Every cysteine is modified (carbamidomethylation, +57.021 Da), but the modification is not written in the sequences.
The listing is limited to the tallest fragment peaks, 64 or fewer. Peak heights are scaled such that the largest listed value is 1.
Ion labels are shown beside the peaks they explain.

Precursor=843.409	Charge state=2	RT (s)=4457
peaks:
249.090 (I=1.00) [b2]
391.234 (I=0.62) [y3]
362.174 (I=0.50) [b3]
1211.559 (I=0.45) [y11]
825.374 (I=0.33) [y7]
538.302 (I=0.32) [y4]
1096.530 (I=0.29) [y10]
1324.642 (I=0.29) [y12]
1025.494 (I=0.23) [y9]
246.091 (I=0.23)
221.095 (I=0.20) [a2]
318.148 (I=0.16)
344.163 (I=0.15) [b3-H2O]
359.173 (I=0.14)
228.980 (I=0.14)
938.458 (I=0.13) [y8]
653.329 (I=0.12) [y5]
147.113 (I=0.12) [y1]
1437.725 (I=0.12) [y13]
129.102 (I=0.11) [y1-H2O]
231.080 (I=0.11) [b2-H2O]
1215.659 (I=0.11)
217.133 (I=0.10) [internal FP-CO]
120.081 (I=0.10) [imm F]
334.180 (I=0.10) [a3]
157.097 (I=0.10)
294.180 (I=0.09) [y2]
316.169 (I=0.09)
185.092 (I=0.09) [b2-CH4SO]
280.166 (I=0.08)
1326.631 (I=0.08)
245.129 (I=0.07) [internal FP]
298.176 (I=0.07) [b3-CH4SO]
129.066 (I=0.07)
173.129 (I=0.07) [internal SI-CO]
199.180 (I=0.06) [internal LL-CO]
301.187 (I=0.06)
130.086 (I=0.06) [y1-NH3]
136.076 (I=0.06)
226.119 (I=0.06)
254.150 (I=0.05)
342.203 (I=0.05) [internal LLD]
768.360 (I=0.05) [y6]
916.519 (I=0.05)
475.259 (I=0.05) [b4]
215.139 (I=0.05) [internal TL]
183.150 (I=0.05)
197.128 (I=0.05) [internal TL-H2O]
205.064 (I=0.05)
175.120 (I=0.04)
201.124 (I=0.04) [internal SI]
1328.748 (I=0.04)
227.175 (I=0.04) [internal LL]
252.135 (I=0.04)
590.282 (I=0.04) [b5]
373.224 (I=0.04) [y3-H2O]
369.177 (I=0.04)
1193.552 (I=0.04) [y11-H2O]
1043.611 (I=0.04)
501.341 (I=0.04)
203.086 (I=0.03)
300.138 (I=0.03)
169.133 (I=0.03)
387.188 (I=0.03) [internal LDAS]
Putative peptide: M[Oxidation]TLLDASIGDDFPFK - firm, 99%
Theoretical neutral mass: 1684.8018 Da | Explained intensity: 77% | Measured neutral mass: 1684.803 Da

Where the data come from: The sample: organism: Metallosphaera javensis and Candidatus Micrarchaeota ARM-1; material: whole cells; treatment: co-culture with symbiont ARM-1. Enzymatic digestion was performed using trypsin. The peptide ions were fragmented by HCD; the mass spectrometer was Orbitrap Exploris 480.